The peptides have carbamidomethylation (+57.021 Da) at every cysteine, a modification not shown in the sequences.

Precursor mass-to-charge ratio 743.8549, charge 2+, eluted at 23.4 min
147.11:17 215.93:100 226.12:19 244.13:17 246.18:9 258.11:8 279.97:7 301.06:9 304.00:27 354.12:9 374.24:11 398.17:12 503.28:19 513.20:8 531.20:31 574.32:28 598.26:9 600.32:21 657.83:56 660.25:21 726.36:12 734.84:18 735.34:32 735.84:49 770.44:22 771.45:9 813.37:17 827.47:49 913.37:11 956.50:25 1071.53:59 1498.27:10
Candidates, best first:
  GDDKDEGPVAEQVK (confidence 99%)
Chemical formula: C61H99N17O26; Precursor error: +0.4 ppm; Matched intensity: 68%; Backbone bonds with an ion: 11 of 13; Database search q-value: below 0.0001; Source protein: Ataxin 2 like (ATXN2L, A0A3Q1MR95); Observed mass: 1485.695 Da
Fragment matches:
  1071.53 y10+
  657.83 y12++
  827.47 y8+
  735.84 prec-NH3++ isotope
  735.34 prec-NH3++
  531.20 b5+
  574.32 y5+
  956.50 y9+
  770.44 y7+
  600.32 y11++
  660.25 b6+
  503.28 y4+
  734.84 prec-H2O++
  147.11 y1+
  244.13 internal DK
  398.17 b4-H2O+
  374.24 y3+
  246.18 y2+
  258.11 internal EQ
  513.20 b5-H2O+

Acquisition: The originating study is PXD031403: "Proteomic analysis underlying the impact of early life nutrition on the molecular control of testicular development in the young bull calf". The sample was sourced from Bos taurus. Experimental condition: material: testes parenchyma. For digestion, trypsin was used. Instrument: Q Exactive; fragmentation: HCD.